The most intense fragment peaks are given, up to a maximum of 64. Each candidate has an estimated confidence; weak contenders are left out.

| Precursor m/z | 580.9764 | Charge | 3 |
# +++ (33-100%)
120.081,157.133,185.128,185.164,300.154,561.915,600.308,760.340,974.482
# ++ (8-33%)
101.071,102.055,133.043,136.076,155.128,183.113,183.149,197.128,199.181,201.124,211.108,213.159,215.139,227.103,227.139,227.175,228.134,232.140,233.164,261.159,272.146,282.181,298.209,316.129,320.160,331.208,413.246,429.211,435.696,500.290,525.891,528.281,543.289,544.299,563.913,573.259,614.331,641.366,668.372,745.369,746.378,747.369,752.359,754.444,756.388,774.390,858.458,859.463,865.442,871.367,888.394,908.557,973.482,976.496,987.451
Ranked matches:
1. LVEWIIVQC[Carbamidomethyl]GPDVGR 0.99
Modifications: carbamidomethylation on C9
Calculated mass: 1739.9029 Da
Mass error: +2.6 ppm
Explained intensity: 28%
Bonds covered: 10 of 14
Protein: Transgelin (TAGLN, Q01995)
Location: 30-44
Organism: Homo sapiens
Measured neutral mass: 1739.907 Da
Peak identities: 232.140 y2, 331.208 y3, 543.289 y5, 272.146 y5²⁺, 600.308 y6, 760.340 y7, 888.394 y8, 213.159 b2, 528.281 b4, 641.366 b5, 754.444 b6, 429.211 y4-NH3, 871.367 y8-NH3, 435.696 y8-H2O²⁺, 185.164 a2, 101.071 Imm-Q, 102.055 Imm-E, 133.043 Imm-C(cam)

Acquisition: Species sampled: Homo sapiens. Sample details: material: FFPE prostate tissue; method: super-SILAC spike-in, SAX fractionation, Q Exactive. The protease used was trypsin. Fragmentation type: HCD.